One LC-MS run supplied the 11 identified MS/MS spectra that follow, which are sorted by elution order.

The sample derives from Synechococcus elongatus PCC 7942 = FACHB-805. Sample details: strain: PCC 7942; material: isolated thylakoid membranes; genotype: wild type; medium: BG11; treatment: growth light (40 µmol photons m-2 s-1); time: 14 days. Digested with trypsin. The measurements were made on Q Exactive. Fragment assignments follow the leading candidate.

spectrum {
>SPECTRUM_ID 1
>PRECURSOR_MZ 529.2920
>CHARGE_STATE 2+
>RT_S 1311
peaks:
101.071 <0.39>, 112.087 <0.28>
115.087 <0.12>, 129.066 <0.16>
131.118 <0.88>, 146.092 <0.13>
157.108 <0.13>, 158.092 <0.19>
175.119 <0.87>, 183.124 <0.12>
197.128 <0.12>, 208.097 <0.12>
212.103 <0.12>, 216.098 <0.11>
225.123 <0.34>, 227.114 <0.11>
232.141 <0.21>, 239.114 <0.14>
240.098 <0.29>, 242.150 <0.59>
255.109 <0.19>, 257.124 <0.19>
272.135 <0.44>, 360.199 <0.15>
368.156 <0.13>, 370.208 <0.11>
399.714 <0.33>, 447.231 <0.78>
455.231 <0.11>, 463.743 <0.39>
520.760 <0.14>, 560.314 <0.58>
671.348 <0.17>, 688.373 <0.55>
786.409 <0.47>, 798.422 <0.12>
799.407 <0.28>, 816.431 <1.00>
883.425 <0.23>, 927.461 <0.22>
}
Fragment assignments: 101.071 -> immonium Q; 112.087 -> immonium R-NH3; 157.108 -> y1-H2O+; 158.092 -> y1-NH3+; 175.119 -> y1+; 216.098 -> internal SQ; 225.123 -> b2-NH3+; 232.141 -> y2+; 242.150 -> b2+; 257.124 -> internal QQ; 360.199 -> y3+; 370.208 -> b3+; 399.714 -> y7-H2O++; 447.231 -> y4+; 463.743 -> y8-H2O++; 560.314 -> y5+; 671.348 -> y6-NH3+; 688.373 -> y6+; 798.422 -> y7-H2O+; 799.407 -> y7-NH3+; 816.431 -> y7+; 927.461 -> y8-NH3+
Assignment: LQQQLSQGR
Probability: 99%
Chemical formula: C43H76N16O15
Bonds covered: 7 of 8
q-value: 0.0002
From protein: TPR repeat (Synpcc7942_1274, Q31NR5)
Protein positions: 40-48
Order not shown by the fragments: L1-Q2

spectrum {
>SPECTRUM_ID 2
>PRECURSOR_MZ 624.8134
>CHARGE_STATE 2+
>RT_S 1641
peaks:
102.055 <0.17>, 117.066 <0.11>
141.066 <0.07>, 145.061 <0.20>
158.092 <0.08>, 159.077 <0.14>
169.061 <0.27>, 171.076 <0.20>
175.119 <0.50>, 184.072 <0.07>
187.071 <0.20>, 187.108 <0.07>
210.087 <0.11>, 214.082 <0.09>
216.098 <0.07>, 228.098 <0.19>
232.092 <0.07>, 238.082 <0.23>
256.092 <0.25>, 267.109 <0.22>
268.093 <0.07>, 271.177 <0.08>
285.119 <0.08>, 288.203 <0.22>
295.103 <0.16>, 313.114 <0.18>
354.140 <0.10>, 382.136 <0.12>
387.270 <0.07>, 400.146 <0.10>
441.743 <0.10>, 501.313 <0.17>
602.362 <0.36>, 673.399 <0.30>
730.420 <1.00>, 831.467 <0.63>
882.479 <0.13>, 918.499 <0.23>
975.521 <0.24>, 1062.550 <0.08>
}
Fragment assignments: 102.055 -> a1+; 117.066 -> internal GS-CO; 145.061 -> internal GS; 158.092 -> y1-NH3+; 159.077 -> a2+; 169.061 -> b2-H2O+; 175.119 -> y1+; 187.071 -> b2+; 214.082 -> internal SGS-H2O; 216.098 -> internal TN; 232.092 -> internal SGS; 256.092 -> b3-H2O+; 271.177 -> y2-NH3+; 288.203 -> y2+; 313.114 -> b4-H2O+; 387.270 -> y3+; 400.146 -> b5-H2O+; 501.313 -> y4+; 602.362 -> y5+; 673.399 -> y6+; 730.420 -> y7+; 831.467 -> y8+; 918.499 -> y9+; 975.521 -> y10+; 1062.550 -> y11+
Assignment: EGSGSTGATNVLR
Probability: 99%
Chemical formula: C49H85N17O21
Bonds covered: 11 of 12
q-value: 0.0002
From protein: Glycerol-3-phosphate acyltransferase (plsY, Q31LI2)
Protein positions: 36-48
Order not shown by the fragments: E1-G2

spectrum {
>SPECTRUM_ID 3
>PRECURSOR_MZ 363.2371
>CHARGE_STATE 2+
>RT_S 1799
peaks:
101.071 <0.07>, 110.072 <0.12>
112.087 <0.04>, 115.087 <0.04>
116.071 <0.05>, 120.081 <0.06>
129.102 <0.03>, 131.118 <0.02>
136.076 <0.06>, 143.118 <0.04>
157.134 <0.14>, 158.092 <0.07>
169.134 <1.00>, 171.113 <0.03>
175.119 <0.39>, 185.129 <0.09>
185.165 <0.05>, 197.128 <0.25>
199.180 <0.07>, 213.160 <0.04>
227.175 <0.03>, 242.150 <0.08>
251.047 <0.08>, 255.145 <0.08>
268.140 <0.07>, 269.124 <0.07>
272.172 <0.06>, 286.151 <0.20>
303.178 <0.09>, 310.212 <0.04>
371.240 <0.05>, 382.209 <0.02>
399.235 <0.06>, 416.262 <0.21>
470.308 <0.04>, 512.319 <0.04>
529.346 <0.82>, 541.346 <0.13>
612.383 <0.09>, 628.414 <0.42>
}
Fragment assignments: 112.087 -> immonium R-NH3; 157.134 -> a2+; 158.092 -> y1-NH3+; 175.119 -> y1+; 185.129 -> b2+; 242.150 -> internal AAV; 255.145 -> y2-NH3+; 272.172 -> y2+; 371.240 -> y3+; 470.308 -> y4+; 541.346 -> y5+; 612.383 -> y6+
Assignment: LAAVVPR
Probability: 99%
Chemical formula: C33H60N10O8
Bonds covered: 6 of 6
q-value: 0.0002
Order not shown by the fragments: none

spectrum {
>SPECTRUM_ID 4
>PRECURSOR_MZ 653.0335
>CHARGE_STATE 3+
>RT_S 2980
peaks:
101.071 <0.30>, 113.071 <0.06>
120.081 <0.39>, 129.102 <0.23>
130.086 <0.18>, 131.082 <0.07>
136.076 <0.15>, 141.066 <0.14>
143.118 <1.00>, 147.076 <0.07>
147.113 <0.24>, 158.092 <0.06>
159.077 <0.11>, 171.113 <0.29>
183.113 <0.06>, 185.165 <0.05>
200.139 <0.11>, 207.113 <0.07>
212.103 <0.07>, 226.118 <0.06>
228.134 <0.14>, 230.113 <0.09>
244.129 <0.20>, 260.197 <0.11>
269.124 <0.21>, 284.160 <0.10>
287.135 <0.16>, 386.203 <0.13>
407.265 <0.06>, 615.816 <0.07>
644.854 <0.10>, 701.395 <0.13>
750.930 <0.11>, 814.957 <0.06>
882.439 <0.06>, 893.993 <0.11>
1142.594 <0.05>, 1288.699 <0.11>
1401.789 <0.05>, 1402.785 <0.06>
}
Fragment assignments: 101.071 -> immonium Q; 120.081 -> immonium F; 129.102 -> y1-H2O+; 130.086 -> y1-NH3+; 131.082 -> internal GT-CO; 141.066 -> internal GT-H2O; 143.118 -> a2+; 147.113 -> y1+; 159.077 -> internal GT; 171.113 -> b2+; 200.139 -> a3+; 212.103 -> internal TQ-H2O; 228.134 -> b3+; 230.113 -> internal TQ; 260.197 -> y2+; 269.124 -> internal GTQ-H2O; 287.135 -> internal GTQ; 386.203 -> internal VGTQ; 407.265 -> y3+; 644.854 -> y11++; 701.395 -> y12++; 750.930 -> y13++; 814.957 -> y14++; 893.993 -> y16++; 1288.699 -> y11+; 1401.789 -> y12+; 1402.785 -> y12+ isotope
Assignment: AVGTQVISGIRPDQQFIK
Probability: 99%
Chemical formula: C87H145N25O26
Bonds covered: 9 of 17
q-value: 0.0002
Order not shown by the fragments: A1-V2, S8-Q15

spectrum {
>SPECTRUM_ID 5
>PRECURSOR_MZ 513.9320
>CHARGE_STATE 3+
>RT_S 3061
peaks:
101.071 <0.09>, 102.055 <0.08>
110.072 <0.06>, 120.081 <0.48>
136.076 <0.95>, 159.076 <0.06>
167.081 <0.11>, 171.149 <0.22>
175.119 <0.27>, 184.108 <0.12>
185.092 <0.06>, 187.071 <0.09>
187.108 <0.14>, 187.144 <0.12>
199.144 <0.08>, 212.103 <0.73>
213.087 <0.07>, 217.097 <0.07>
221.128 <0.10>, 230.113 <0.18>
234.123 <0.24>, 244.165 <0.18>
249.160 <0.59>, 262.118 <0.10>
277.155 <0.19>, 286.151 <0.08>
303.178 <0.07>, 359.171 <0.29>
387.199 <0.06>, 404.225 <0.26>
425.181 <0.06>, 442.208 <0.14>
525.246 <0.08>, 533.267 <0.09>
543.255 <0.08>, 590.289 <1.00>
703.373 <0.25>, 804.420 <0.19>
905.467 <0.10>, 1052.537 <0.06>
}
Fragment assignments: 101.071 -> immonium Q; 102.055 -> immonium E; 120.081 -> immonium F; 136.076 -> immonium Y; 159.076 -> internal GE-CO; 175.119 -> y1+; 184.108 -> internal PN-CO; 187.071 -> internal GE; 212.103 -> internal PN; 230.113 -> internal TQ; 234.123 -> internal NF-CO; 249.160 -> a2+; 262.118 -> internal NF; 277.155 -> b2+; 286.151 -> y2-NH3+; 303.178 -> y2+; 359.171 -> internal PNF; 387.199 -> y3-NH3+; 404.225 -> y3+; 533.267 -> y4+; 590.289 -> y5+; 703.373 -> y6+; 804.420 -> y7+; 905.467 -> y8+; 1052.537 -> y9+
Assignment: IYPNFTTLGETQR
Probability: 99%
Chemical formula: C69H106N18O22
Bonds covered: 10 of 12
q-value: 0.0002
Order not shown by the fragments: I1-Y2, P3-N4

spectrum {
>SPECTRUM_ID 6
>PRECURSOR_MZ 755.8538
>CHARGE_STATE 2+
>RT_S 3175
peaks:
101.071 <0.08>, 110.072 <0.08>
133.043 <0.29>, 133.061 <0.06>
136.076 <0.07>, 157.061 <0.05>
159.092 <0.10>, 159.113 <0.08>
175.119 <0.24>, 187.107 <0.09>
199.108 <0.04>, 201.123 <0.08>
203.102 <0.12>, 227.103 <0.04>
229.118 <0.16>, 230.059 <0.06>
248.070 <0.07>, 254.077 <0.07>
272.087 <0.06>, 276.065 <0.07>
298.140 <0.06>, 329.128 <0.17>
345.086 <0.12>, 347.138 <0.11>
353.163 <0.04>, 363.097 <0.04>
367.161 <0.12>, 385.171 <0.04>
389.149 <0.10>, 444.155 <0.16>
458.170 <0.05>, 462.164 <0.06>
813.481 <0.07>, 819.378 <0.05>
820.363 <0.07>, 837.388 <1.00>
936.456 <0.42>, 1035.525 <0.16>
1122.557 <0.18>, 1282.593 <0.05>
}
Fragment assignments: 133.043 -> immonium C(cam); 136.076 -> immonium Y; 159.092 -> immonium W; 159.113 -> internal SV-CO; 175.119 -> y1+; 187.107 -> internal SV; 201.123 -> a2+; 229.118 -> b2+; 230.059 -> internal C(cam)S-H2O; 248.070 -> internal C(cam)S; 276.065 -> internal DC(cam); 329.128 -> internal C(cam)SV-H2O; 345.086 -> internal DC(cam)S-H2O; 347.138 -> internal C(cam)SV; 363.097 -> internal DC(cam)S; 389.149 -> b3+; 458.170 -> b4-H2O+; 462.164 -> internal DC(cam)SV; 819.378 -> y6-H2O+; 820.363 -> y6-NH3+; 837.388 -> y6+; 936.456 -> y7+; 1035.525 -> y8+; 1122.557 -> y9+; 1282.593 -> y10+
Assignment: IDC(cam)SVVPSWYER
Probability: 99%
Chemical formula: C67H99N17O21S
Bonds covered: 6 of 11
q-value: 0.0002
From protein: Ferrochelatase (hemH, Q31S00)
Protein positions: 154-165
Order not shown by the fragments: I1-D2, P7-E11

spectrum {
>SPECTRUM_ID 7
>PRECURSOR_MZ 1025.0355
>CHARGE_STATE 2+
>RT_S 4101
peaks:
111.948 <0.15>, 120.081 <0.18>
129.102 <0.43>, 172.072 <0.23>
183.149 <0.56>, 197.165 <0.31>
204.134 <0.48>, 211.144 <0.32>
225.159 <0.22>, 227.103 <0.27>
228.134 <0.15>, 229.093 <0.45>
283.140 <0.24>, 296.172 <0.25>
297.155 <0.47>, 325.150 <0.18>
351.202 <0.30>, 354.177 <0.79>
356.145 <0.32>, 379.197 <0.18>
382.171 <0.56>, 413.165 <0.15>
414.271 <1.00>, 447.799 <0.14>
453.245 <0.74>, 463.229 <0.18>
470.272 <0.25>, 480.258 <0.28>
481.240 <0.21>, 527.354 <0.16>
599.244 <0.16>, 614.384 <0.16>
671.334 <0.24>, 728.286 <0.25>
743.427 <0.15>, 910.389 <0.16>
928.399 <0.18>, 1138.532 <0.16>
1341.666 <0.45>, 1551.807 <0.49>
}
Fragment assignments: 129.102 -> y1-H2O+; 172.072 -> b2+; 183.149 -> internal PL-CO; 204.134 -> y2+; 211.144 -> internal PL; 227.103 -> internal PE; 228.134 -> internal GIG; 229.093 -> b3+; 325.150 -> b4-NH3+; 356.145 -> internal PEE; 382.171 -> b5-NH3+; 413.165 -> internal PEEG; 414.271 -> y4+; 480.258 -> b6-H2O+; 481.240 -> b6-NH3+; 527.354 -> y5+; 599.244 -> internal PEEGW; 614.384 -> y6+; 671.334 -> y12++; 728.286 -> internal PEEGWE; 743.427 -> y7+; 1341.666 -> y12+; 1551.807 -> y14+
Assignment: GNGIGVPLPEEGWESLPIGK
Probability: 90%
Chemical formula: C93H145N23O29
Bonds covered: 9 of 19
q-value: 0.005
Order not shown by the fragments: G1-N2, I4-V6, P7-L8, P9-W13, P17-I18, G19-K20

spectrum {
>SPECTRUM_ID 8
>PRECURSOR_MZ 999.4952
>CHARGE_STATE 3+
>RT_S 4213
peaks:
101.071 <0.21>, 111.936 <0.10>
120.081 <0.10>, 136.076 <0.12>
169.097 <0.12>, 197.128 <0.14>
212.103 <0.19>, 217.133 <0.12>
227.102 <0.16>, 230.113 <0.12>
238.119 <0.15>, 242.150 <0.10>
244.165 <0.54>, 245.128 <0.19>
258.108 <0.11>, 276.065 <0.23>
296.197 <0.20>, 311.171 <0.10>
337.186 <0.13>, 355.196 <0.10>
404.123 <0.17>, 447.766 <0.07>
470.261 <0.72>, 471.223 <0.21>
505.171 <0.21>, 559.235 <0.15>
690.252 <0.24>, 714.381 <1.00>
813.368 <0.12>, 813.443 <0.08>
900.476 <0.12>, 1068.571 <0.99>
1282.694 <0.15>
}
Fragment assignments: 101.071 -> immonium Q; 120.081 -> immonium F; 169.097 -> internal PA; 197.128 -> internal VP; 212.103 -> internal PN; 217.133 -> internal PF-CO; 227.102 -> internal PE; 230.113 -> internal QT; 244.165 -> y2+; 245.128 -> internal PF; 258.108 -> internal EGA; 276.065 -> b2+; 355.196 -> y3-H2O+; 404.123 -> b3+; 470.261 -> y4+; 471.223 -> internal PFPE; 505.171 -> b4+; 690.252 -> b6+; 714.381 -> y6+; 813.443 -> y7+; 900.476 -> y8+; 1068.571 -> y10+; 1282.694 -> y12+
Assignment: DC(cam)QTGQGPNSTVEGAVITLPASVPFPEPK
Probability: 90%
Chemical formula: C130H206N34O45S
Bonds covered: 11 of 28
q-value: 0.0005
Order not shown by the fragments: D1-C2, G5-Q6, G7-I17, T18-L19, P20-A21, P24-F25, P26-E27, P28-K29

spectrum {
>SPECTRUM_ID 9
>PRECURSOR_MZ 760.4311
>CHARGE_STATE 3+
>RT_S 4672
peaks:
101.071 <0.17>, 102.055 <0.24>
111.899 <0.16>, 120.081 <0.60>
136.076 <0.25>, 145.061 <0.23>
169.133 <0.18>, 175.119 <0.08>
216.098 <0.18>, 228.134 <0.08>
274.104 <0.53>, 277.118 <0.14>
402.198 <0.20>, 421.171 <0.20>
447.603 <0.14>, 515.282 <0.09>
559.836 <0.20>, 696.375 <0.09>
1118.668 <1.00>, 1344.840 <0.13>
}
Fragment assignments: 101.071 -> immonium Q; 102.055 -> immonium E; 120.081 -> immonium F; 145.061 -> b2+; 175.119 -> y1+; 216.098 -> internal SQ; 228.134 -> internal QV; 274.104 -> b3+; 277.118 -> internal EF; 402.198 -> internal SSQV; 421.171 -> b4+; 559.836 -> y10++; 696.375 -> y6+; 1118.668 -> y10+; 1344.840 -> y12+
Assignment: SGEFLSSQVLIPVLIEHLAAR
Probability: 90%
Chemical formula: C104H171N27O30
Bonds covered: 7 of 20
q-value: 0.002
From protein: Phosphoglucomutase (Synpcc7942_1268, Q31NS1)
Protein positions: 272-292
Order not shown by the fragments: S1-G2, L5-V9, P12-I15, E16-A20

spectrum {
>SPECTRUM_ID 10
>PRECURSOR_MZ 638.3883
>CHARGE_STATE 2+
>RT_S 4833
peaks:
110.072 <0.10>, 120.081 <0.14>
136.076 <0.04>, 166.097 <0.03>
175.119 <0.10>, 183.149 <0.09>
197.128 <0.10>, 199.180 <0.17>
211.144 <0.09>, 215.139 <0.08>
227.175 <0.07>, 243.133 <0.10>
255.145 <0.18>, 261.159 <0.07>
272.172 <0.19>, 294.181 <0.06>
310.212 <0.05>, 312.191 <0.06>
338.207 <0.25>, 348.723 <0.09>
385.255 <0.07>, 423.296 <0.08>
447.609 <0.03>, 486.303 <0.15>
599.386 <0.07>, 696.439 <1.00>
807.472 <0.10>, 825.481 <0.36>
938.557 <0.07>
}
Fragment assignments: 175.119 -> y1+; 183.149 -> internal PL-CO; 197.128 -> a2+; 199.180 -> internal IL-CO; 211.144 -> internal PL; 215.139 -> internal LT; 227.175 -> internal IL; 243.133 -> internal IE; 255.145 -> y2-NH3+; 272.172 -> y2+; 294.181 -> internal PLT-H2O; 310.212 -> a3+; 312.191 -> internal PLT; 338.207 -> b3+; 348.723 -> y6++; 385.255 -> y3+; 486.303 -> y4+; 599.386 -> y5+; 696.439 -> y6+; 807.472 -> y7-H2O+; 825.481 -> y7+; 938.557 -> y8+
Assignment: (pyro)-QILIEPLTLPR
Probability: 99%
Chemical formula: C60H102N14O16
Bonds covered: 8 of 10
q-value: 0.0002
From protein: Methylase involved in ubiquinone/menaquinone biosynthesis-like (Synpcc7942_0135, Q31S02)
Protein positions: 35-45
Order not shown by the fragments: Q1-L3

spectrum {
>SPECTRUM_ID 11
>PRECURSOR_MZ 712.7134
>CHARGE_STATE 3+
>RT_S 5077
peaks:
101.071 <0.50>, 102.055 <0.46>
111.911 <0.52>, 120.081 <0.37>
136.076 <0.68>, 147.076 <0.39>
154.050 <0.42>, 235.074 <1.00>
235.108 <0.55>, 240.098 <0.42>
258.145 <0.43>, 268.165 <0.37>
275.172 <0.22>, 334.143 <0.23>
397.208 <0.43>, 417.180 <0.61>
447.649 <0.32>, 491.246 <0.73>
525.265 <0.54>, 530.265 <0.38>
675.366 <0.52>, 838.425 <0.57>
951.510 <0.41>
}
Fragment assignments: 101.071 -> immonium Q; 102.055 -> immonium E; 136.076 -> immonium Y; 235.074 -> b2+; 235.108 -> internal YA; 258.145 -> y2-NH3+; 268.165 -> internal LPG; 275.172 -> y2+; 334.143 -> b3+; 397.208 -> internal PGLE; 417.180 -> b4-H2O+; 491.246 -> y4+; 525.265 -> internal PGLEQ; 530.265 -> b5-H2O+; 675.366 -> y6+; 838.425 -> y7+; 951.510 -> y8+
Assignment: SM(ox)VTLPGLEQLIYAISEQK
Probability: 90%
Chemical formula: C95H158N22O31S
Bonds covered: 7 of 18
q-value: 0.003
Order not shown by the fragments: S1-M2, T4-L11, A14-I15, S16-E17, Q18-K19